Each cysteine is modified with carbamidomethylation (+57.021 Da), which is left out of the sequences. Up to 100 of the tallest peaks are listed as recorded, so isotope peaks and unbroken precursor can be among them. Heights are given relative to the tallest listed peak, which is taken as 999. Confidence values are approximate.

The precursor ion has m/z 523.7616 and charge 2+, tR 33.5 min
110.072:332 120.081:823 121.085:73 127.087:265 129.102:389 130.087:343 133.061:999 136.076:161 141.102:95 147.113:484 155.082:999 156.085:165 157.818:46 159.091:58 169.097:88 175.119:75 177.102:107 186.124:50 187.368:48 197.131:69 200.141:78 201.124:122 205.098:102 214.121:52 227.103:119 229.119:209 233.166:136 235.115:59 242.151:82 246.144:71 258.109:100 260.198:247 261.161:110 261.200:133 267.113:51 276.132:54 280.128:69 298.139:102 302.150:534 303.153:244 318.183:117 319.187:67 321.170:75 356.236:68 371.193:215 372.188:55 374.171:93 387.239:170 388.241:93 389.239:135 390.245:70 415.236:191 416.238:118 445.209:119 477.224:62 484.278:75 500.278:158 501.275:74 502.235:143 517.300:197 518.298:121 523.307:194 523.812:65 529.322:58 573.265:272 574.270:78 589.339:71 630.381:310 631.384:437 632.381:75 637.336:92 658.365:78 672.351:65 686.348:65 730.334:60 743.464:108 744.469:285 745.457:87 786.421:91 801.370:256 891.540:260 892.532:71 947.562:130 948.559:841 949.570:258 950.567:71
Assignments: 133.061 -> y1 +N, 246.144 -> y2 +L, 169.097 -> b2 +AP, 298.139 -> b3 +E, 445.209 -> b4 +F, 573.265 -> b5 +Q, 686.348 -> b6 +I, 801.370 -> b7 +D, 229.119 -> y2-17, 280.128 -> b3-18, 141.102 -> a2, 374.171 -> int(PEF), 730.334 -> int(PEFQID), 120.081 -> imm(F), 121.085 -> imm(F) isotope, 574.270 -> b5 isotope
Top hit: APEFQIDLN (secure)
Formula: C47H71N11O16
Calculated monoisotopic mass: 1045.5080 Da
Error: +0.6 ppm
Bonds covered: 7 of 8
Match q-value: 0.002
Cleavage: one end was not made by the enzyme

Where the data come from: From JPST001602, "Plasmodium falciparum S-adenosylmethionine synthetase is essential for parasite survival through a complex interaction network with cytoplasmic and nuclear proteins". Sample details: organism: Plasmodium falciparum; strain: NF54; extract: streptavidin pull-down of biotinylated proteins; method: nanoLC-MS/MS Orbitrap Exploris 480 DDA positive mode. The digest was prepared with trypsin. Tandem mass spectra were obtained by HCD.